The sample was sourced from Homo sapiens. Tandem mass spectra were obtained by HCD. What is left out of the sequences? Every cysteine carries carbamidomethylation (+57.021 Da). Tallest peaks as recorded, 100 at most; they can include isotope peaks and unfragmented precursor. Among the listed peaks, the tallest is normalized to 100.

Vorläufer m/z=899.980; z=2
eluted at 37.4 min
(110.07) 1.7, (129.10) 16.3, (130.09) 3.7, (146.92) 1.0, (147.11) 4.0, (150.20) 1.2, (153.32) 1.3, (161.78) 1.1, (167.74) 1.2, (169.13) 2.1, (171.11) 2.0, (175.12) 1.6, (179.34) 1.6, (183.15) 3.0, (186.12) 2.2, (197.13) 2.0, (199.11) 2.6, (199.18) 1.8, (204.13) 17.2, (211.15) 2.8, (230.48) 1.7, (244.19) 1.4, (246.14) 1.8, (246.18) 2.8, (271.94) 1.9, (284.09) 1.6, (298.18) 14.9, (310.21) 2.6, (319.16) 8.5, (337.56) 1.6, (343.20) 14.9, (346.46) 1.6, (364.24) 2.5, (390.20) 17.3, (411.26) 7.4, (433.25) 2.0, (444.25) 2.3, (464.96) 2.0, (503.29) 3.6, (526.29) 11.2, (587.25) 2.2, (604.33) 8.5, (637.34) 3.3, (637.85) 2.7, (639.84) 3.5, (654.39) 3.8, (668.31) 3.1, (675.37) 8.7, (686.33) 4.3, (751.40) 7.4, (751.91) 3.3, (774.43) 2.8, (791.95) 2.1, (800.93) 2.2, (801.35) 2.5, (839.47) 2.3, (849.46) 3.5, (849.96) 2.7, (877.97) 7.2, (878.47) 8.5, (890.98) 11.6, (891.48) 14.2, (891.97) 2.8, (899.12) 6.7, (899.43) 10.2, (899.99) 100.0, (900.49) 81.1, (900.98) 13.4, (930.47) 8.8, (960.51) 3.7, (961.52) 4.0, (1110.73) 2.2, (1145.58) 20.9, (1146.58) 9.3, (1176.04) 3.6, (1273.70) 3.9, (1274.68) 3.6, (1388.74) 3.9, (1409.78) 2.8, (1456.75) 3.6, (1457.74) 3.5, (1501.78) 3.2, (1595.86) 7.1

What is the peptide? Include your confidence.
{"TPVLDKGQGEVATIAN(+0.98)GK": "good, 90%"}

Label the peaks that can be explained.
147.11 y1+, 204.13 y2+, 319.16 y3+, 390.20 y4+, 503.29 y5+, 604.33 y6+, 675.37 y7+, 774.43 y8+, 960.51 y10+, 1145.58 y12+, 1273.70 y13+, 637.34 y13++, 1501.78 y15+, 751.40 y15++, 800.93 y16++, 849.46 y17++, 199.11 b2+, 298.18 b3+, 411.26 b4+, 526.29 b5+, 654.39 b6+, 839.47 b8+, 1409.78 b14+, 1595.86 b16+, 129.10 y1-H2O+, 130.09 y1-NH3+, 186.12 y2-H2O+, 878.47 b9-H2O+, 639.84 b13-H2O++, 171.11 a2+, 890.98 precursor-H2O++, 891.48 precursor-NH3++, 899.99 precursor++, 169.13 int PV-CO, 197.13 int PV, 310.21 int PVL, 849.96 y17++ isotope, 900.49 precursor++ isotope, 1146.58 y12+ isotope

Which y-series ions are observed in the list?
y1, y2, y3, y4, y5, y6, y7, y8, y10, y12, y13, y15, y16 and y17.

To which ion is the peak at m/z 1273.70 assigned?
m/z 1273.70: y13+, the last 13 residues (KGQGEVATIANGK), charge 1+.

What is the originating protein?
C-Jun-amino-terminal kinase-interacting protein 3 (MAPK8IP3, Q9UPT6), residues 868 to 885.

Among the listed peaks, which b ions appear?
b2, b3, b4, b5, b6, b8, b14 and b16.